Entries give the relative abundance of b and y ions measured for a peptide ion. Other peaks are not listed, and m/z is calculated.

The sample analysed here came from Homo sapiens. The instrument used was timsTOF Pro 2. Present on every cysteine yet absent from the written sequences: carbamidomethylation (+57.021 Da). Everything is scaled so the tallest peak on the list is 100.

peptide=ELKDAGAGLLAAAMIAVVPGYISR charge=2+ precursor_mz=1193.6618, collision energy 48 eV
mz 614.314 abund 42 (b6)
mz 692.373 abund 100 (y6)
mz 791.441 abund 86 (y7)
mz 855.457 abund 20 (b9)
mz 1205.671 abund 22 (y11)

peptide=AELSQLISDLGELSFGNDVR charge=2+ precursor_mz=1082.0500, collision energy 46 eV
mz 401.203 abund 41 (b4)
mz 560.279 abund 84 (y5)
mz 642.346 abund 98 (b6)
mz 755.430 abund 32 (b7)
mz 794.379 abund 100 (y7)
mz 842.462 abund 76 (b8)
mz 907.463 abund 17 (y8)
mz 1036.506 abund 35 (y9)
mz 1070.573 abund 59 (b10)
mz 1093.527 abund 41 (y10)
mz 1127.594 abund 16 (b11)
mz 1206.611 abund 48 (y11)
mz 1321.638 abund 38 (y12)
mz 1408.670 abund 70 (y13)
mz 1634.838 abund 35 (y15)
mz 1660.843 abund 56 (b16)

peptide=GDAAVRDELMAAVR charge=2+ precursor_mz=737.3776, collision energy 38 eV
mz 274.187 abund 43 (y2)
mz 315.130 abund 75 (b4)
mz 570.299 abund 31 (b6)
mz 660.386 abund 32 (y6)
mz 685.326 abund 100 (b7)
mz 789.429 abund 35 (y7)
mz 814.369 abund 40 (b8)
mz 904.456 abund 15 (y8)
mz 927.453 abund 35 (b9)
mz 1058.494 abund 20 (b10)
mz 1129.531 abund 35 (b11)
mz 1159.625 abund 78 (y10)
mz 1200.568 abund 17 (b12)
mz 1299.636 abund 18 (b13)

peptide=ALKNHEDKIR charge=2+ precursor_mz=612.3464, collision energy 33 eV
mz 416.298 abund 10 (y3)
mz 531.325 abund 65 (y4)
mz 797.426 abund 100 (y6)
mz 808.395 abund 10 (b7)
mz 911.469 abund 23 (y7)
mz 1039.564 abund 42 (y8)

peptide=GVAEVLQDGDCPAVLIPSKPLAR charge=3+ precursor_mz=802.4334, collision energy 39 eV
mz 228.134 abund 41 (b3)
mz 357.177 abund 36 (b4)
mz 359.240 abund 18 (y3)
mz 384.740 abund 22 (y7++)
mz 441.282 abund 13 (y8++)
mz 456.245 abund 72 (b5)
mz 456.293 abund 34 (y4)
mz 497.824 abund 42 (y9++)
mz 547.358 abund 11 (y10++)
mz 569.329 abund 11 (b6)
mz 584.388 abund 24 (y5)
mz 631.403 abund 38 (y12++)
mz 671.420 abund 19 (y6)
mz 697.388 abund 16 (b7)
mz 711.419 abund 49 (y13++)
mz 768.473 abund 100 (y7)
mz 768.932 abund 6 (y14++)
mz 797.443 abund 20 (y15++)
mz 812.415 abund 10 (b8)
mz 854.956 abund 15 (y16++)
mz 881.557 abund 7 (y8)
mz 918.985 abund 26 (y17++)
mz 975.504 abund 47 (b19++)
mz 975.527 abund 45 (y18++)
mz 984.463 abund 11 (b10)
mz 994.641 abund 5 (y9)
mz 1025.062 abund 7 (y19++)
mz 1089.583 abund 27 (y20++)
mz 1093.709 abund 23 (y10)
mz 1116.091 abund 20 (b22++)
mz 1125.102 abund 20 (y21++)
mz 1144.494 abund 6 (b11)
mz 1164.746 abund 5 (y11)
mz 1261.799 abund 6 (y12)
mz 1312.584 abund 11 (b13)
mz 1411.652 abund 22 (b14)
mz 1421.830 abund 6 (y13)

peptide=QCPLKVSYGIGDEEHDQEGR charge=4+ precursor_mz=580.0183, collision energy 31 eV
mz 289.096 abund 23 (b2)
mz 407.218 abund 41 (b7++)
mz 435.689 abund 63 (y7++)
mz 489.242 abund 89 (y4)
mz 557.723 abund 49 (y9++)
mz 586.234 abund 100 (y10++)
mz 604.269 abund 92 (y5)
mz 642.776 abund 60 (y11++)
mz 671.287 abund 58 (y12++)
mz 741.327 abund 54 (y6)
mz 796.335 abund 30 (y14++)
mz 870.370 abund 10 (y7)
mz 909.916 abund 20 (y16++)
mz 999.413 abund 17 (y8)
mz 1171.461 abund 23 (y10)
mz 1341.567 abund 21 (y12)
mz 1690.730 abund 24 (y15)

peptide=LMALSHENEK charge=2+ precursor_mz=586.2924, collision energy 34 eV
mz 316.169 abund 39 (b3)
mz 519.241 abund 60 (y4)
mz 656.300 abund 100 (y5)
mz 743.332 abund 60 (y6)
mz 856.416 abund 13 (y7)
mz 927.453 abund 30 (y8)
mz 1025.472 abund 70 (b9)
mz 1058.494 abund 14 (y9)

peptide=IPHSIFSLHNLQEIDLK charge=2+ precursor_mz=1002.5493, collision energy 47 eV
mz 260.197 abund 39 (y2)
mz 348.203 abund 36 (b3)
mz 375.224 abund 32 (y3)
mz 435.235 abund 61 (b4)
mz 488.308 abund 99 (y4)
mz 548.319 abund 100 (b5)
mz 617.350 abund 93 (y5)
mz 695.388 abund 67 (b6)
mz 745.409 abund 47 (y6)
mz 782.420 abund 33 (b7)
mz 895.504 abund 44 (b8)
mz 972.536 abund 42 (y8)
mz 1109.595 abund 51 (y9)
mz 1146.605 abund 15 (b10)
mz 1222.679 abund 71 (y10)
mz 1456.779 abund 17 (y12)
mz 1656.896 abund 28 (y14)

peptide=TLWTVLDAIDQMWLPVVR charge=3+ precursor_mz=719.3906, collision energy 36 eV
mz 215.139 abund 10 (b2)
mz 235.658 abund 18 (y4++)
mz 274.187 abund 36 (y2)
mz 373.256 abund 23 (y3)
mz 401.218 abund 12 (b3)
mz 450.760 abund 23 (y7++)
mz 470.309 abund 100 (y4)
mz 502.266 abund 12 (b4)
mz 583.393 abund 48 (y5)
mz 601.334 abund 12 (b5)
mz 714.419 abund 33 (b6)
mz 769.472 abund 16 (y6)
mz 829.445 abund 16 (b7)
mz 900.483 abund 22 (b8)
mz 900.512 abund 15 (y7)
mz 1013.567 abund 4 (b9)
mz 1028.571 abund 18 (y8)
mz 1128.594 abund 19 (b10)
mz 1143.598 abund 21 (y9)

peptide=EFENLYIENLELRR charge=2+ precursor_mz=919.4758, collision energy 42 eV
mz 406.161 abund 32 (b3)
mz 444.304 abund 48 (y3)
mz 520.204 abund 49 (b4)
mz 633.288 abund 53 (b5)
mz 686.431 abund 57 (y5)
mz 800.474 abund 100 (y6)
mz 929.516 abund 39 (y7)
mz 1205.664 abund 27 (y9)
mz 1394.647 abund 51 (b11)
mz 1663.833 abund 17 (b13)

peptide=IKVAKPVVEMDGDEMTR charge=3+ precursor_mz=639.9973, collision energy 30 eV
mz 242.186 abund 31 (b2)
mz 341.255 abund 18 (b3)
mz 407.207 abund 99 (y3)
mz 412.292 abund 31 (b4)
mz 418.292 abund 16 (b8++)
mz 477.686 abund 66 (y8++)
mz 482.813 abund 16 (b9++)
mz 536.250 abund 15 (y4)
mz 540.387 abund 14 (b5)
mz 605.847 abund 35 (b11++)
mz 641.276 abund 63 (y11++)
mz 651.277 abund 49 (y5)
mz 689.802 abund 10 (y12++)
mz 691.871 abund 28 (b13++)
mz 708.298 abund 100 (y6)
mz 736.508 abund 20 (b7)
mz 753.850 abund 29 (y13++)
mz 756.392 abund 36 (b14++)
mz 789.369 abund 20 (y14++)
mz 823.325 abund 64 (y7)
mz 835.576 abund 18 (b8)
mz 838.903 abund 94 (y15++)
mz 902.950 abund 28 (y16++)
mz 954.366 abund 44 (y8)
mz 964.619 abund 31 (b9)
mz 1083.408 abund 26 (y9)
mz 1095.659 abund 9 (b10)
mz 1182.477 abund 35 (y10)
mz 1281.545 abund 9 (y11)
mz 1378.598 abund 39 (y12)

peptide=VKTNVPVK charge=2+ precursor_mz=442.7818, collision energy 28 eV
mz 246.181 abund 24 (y2)
mz 343.234 abund 56 (y3)
mz 442.302 abund 43 (y4)
mz 443.261 abund 77 (b4)
mz 542.330 abund 15 (b5)
mz 556.345 abund 34 (y5)
mz 639.382 abund 17 (b6)
mz 657.393 abund 100 (y6)
mz 785.488 abund 7 (y7)